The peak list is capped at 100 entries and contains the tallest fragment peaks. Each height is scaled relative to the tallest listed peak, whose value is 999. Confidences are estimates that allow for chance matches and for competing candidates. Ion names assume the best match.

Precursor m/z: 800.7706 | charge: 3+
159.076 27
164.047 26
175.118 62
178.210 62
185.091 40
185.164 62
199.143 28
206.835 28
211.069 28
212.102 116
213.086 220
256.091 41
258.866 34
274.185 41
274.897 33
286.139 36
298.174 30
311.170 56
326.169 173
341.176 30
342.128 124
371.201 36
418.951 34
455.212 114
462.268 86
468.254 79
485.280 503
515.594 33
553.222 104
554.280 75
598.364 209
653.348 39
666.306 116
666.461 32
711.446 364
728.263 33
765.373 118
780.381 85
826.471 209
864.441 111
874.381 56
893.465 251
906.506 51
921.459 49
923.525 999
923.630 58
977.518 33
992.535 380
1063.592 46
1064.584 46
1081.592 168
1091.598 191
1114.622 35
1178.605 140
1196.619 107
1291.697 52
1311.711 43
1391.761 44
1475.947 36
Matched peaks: 175.12: y1 | 274.19: y2 | 485.28: y4 | 598.36: y5 | 711.45: y6 | 826.47: y7 | 923.53: y8 | 462.27: y8^2 | 1081.59: y10 | 1196.62: y11 | 780.38: b7 | 893.47: b8 | 992.54: b9 | 1091.60: b10 | 371.20: y3-NH3 | 468.25: y4-NH3 | 906.51: y8-NH3 | 1063.59: y10-H2O | 1178.61: y11-H2O | 1291.70: y12-H2O | 159.08: internal-GT | 185.09: internal-PD-CO | 199.14: internal-VV | 212.10: internal-PN | 213.09: internal-PD | 286.14: internal-LDG | 311.17: internal-PNV | 326.17: internal-PDI | 342.13: internal-PDE | 455.21: internal-PDEI | 553.22: internal-PNPDE | 554.28: internal-PDEIV | 653.35: internal-PDEIVV | 666.31: internal-PNPDEI
Candidate: VKPNPDEIVVLDGTPDILPNVR
Estimated probability: 0.99
Modified residues: none
Precursor mass error: -6.7 ppm
Backbone bonds with an ion: 13 of 21
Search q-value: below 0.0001
From protein: Phosphoenolpyruvate synthase (Fjoh_2387, A5FHA8)
Position in protein: 206-227
Order not shown by the fragments: V1-E7, G13-T14, P19-N20

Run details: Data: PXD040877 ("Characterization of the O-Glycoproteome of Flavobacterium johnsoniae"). Source species: Flavobacterium johnsoniae UW101. Conditions of this sample: strain: UW101; material: soluble fraction; extract: SDS-PAGE gel bands, trypsin digest. Protein cleavage by trypsin. Instrument: Orbitrap Fusion Lumos.